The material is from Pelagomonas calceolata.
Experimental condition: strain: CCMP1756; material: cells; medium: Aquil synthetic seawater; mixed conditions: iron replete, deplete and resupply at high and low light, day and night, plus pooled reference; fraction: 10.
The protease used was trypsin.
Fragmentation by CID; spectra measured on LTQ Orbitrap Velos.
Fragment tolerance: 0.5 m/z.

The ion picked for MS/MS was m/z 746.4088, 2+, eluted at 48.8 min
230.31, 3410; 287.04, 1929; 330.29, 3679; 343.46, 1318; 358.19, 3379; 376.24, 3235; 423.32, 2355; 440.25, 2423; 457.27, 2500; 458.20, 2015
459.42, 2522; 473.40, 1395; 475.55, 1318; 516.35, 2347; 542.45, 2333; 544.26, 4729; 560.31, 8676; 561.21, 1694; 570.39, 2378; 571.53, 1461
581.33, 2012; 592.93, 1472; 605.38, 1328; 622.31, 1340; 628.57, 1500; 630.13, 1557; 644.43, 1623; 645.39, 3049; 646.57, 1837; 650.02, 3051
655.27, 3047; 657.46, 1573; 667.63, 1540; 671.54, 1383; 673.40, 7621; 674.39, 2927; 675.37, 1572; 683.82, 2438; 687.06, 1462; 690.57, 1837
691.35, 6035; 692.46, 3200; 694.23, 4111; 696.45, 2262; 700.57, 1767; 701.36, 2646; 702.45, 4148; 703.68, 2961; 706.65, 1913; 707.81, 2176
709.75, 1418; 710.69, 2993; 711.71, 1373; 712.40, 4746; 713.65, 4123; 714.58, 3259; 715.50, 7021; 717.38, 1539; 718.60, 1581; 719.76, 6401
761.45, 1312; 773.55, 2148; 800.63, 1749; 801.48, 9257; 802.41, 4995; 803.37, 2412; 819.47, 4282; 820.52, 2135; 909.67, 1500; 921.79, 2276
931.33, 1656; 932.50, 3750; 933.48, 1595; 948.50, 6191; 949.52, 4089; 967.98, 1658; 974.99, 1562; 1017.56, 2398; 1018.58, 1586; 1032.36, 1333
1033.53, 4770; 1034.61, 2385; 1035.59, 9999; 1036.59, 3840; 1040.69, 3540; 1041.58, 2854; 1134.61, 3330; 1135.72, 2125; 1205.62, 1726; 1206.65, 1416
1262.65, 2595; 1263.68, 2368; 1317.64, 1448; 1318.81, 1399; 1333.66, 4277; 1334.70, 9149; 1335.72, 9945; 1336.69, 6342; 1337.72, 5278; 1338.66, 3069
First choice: [TMT6plex]-GATTIQFSPQGR
Assignment confidence: 99%
Molecular formula: C62[13C]4H107N18[15N]O20
Calculated mass: 1490.8044 Da
Mass error: -0.9 ppm
Bonds covered: 9 of 11
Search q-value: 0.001
Protein match: Uncharacterized protein (PECAL_2P19510, A0A8J2SBZ0)
Location: 393-404
Peak annotations: [(287.04, "b1+"), (330.29, "a2+"), (358.19, "b2+"), (440.25, "y4-NH3+"), (457.27, "y4+"), (459.42, "b3+"), (544.26, "y5+"), (560.31, "b4+"), (561.21, "b4+ isotope"), (645.39, "a5+"), (673.40, "b5+"), (674.39, "b5+ isotope"), (691.35, "y6+"), (692.46, "y6+ isotope"), (801.48, "b6+"), (802.41, "b6+ isotope"), (819.47, "y7+"), (820.52, "y7+ isotope"), (932.50, "y8+"), (933.48, "y8+ isotope"), (948.50, "b7+"), (949.52, "b7+ isotope"), (1017.56, "b8-H2O+"), (1033.53, "y9+"), (1034.61, "y9+ isotope"), (1035.59, "b8+"), (1036.59, "b8+ isotope"), (1134.61, "y10+"), (1135.72, "y10+ isotope"), (1205.62, "y11+"), (1206.65, "y11+ isotope"), (1317.64, "b11+"), (1318.81, "b11+ isotope")]